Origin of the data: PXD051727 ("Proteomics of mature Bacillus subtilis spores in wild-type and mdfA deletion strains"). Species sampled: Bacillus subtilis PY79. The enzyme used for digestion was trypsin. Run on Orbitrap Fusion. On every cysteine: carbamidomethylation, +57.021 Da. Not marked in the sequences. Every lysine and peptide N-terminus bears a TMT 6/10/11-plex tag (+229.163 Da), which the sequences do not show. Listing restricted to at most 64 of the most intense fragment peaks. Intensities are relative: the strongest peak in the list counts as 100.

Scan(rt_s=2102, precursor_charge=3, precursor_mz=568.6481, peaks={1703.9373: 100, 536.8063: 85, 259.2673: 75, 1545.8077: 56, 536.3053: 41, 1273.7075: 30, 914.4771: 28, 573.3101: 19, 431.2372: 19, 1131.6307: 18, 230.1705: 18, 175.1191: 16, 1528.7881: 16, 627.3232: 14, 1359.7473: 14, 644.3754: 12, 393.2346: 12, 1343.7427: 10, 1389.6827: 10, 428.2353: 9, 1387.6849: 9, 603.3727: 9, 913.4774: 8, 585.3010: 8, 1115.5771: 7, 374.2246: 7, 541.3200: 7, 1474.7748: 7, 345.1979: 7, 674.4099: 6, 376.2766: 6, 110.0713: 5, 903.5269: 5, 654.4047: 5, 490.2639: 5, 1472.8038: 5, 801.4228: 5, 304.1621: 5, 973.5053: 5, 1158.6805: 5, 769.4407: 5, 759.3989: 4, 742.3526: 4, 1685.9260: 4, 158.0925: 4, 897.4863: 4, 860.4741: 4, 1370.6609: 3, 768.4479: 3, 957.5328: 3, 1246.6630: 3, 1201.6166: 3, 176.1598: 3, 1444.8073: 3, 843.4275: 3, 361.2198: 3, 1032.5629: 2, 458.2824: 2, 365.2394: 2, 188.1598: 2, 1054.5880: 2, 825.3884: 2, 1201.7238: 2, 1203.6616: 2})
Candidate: DLDVEKDAQGR
How sure: 0.99
Could also be: none
Modifications: only the fixed ones | Calculated mass: 1702.9256 Da | Precursor error: -1.8 ppm | Share of listed intensity explained: 34% | Bonds covered: 9 of 10 | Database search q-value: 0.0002 | Source protein: NADH dehydrogenase-like protein YutJ (yutJ, O32117) | Location: 241-251 | Taxon: Bacillus subtilis | Measured neutral mass: 1702.922 Da | Residues the ladder does not order: A8-Q9
Marked peaks: 175.1191 = y1, 431.2372 = y4, 903.5269 = y6, 1032.5629 = y7, 1131.6307 = y8, 1246.6630 = y9, 1359.7473 = y10, 345.1979 = b1, 458.2824 = b2, 573.3101 = b3, 801.4228 = b5, 1158.6805 = b6, 1273.7075 = b7, 1472.8038 = b9, 158.0925 = y1-NH3, 1444.8073 = a9, 1703.9373 = precursor, 230.1705 = cleaved tag